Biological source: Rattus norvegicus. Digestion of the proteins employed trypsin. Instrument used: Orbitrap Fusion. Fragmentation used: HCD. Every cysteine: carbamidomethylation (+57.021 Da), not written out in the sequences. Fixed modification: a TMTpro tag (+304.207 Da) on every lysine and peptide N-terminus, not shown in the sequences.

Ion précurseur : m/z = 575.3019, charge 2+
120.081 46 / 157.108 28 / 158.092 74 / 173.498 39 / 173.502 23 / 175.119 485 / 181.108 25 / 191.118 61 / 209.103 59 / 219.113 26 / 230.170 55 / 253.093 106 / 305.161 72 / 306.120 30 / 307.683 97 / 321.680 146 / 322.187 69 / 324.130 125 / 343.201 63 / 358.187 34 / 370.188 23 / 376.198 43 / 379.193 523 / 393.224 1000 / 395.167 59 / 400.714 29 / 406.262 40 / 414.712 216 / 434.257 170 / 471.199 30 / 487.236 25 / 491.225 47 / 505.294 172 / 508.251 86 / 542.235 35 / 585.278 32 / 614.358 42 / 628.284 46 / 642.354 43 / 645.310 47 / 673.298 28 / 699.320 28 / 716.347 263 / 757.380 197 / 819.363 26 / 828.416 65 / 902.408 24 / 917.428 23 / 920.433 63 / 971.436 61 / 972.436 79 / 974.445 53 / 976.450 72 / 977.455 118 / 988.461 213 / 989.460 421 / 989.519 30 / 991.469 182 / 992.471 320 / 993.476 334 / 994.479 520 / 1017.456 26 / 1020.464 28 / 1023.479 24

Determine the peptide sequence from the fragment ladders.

The uncharged mass of the precursor at m/z 575.3019 (2+) is 1148.589 Da.

y series read C-terminus first; origin at water plus a proton (19.018):
y1 175.119: +156.101 = R
y2 322.187: +147.068 = F
y3 393.224: +71.037 = A
y4 508.251: +115.027 = D
y5 645.310: +137.059 = H
y6 716.347: +71.037 = A
Subtracting the last y ion from MH+: 433.25 = E with the terminal +304.21

Stepping through the b ions from the N-terminus, beginning from a proton (1.007):
b1 434.257: +433.250 = E with the terminal +304.21
b2 505.294: +71.037 = A
b3 642.354: +137.060 = H
b4 757.380: +115.026 = D
b5 828.416: +71.036 = A
From: last b ion; to: whole peptide (MH+ - H2O); difference: 303.17 = perhaps F + R (order unknown)

The spectrum matches EAHDAFR, whose calculated mass is 1148.590 Da.

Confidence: 0.99
Annotated peaks: y1 = 175.119 | y2 = 322.187 | y3 = 393.224 | y4 = 508.251 | y5 = 645.310 | y6 = 716.347 | b1 = 434.257 | b2 = 505.294 | b3 = 642.354 | b4 = 757.380 | b4²⁺ = 379.193 | b5 = 828.416 | b5²⁺ = 414.712 | y1-H2O = 157.108 | y1-NH3 = 158.092 | y2-NH3 = 305.161 | y3-NH3 = 376.198 | y4-NH3 = 491.225 | y5-NH3 = 628.284 | y6-NH3 = 699.320 | b4-H2O²⁺ = 370.188 | a1 = 406.262 | a3 = 614.358 | int AH-CO = 181.108 | int AF-CO = 191.118 | int AH = 209.103 | int AF = 219.113 | int HD = 253.093 | int AHD = 324.130 | int AHDA = 395.167 | int HDAF = 471.199 | Imm-F = 120.081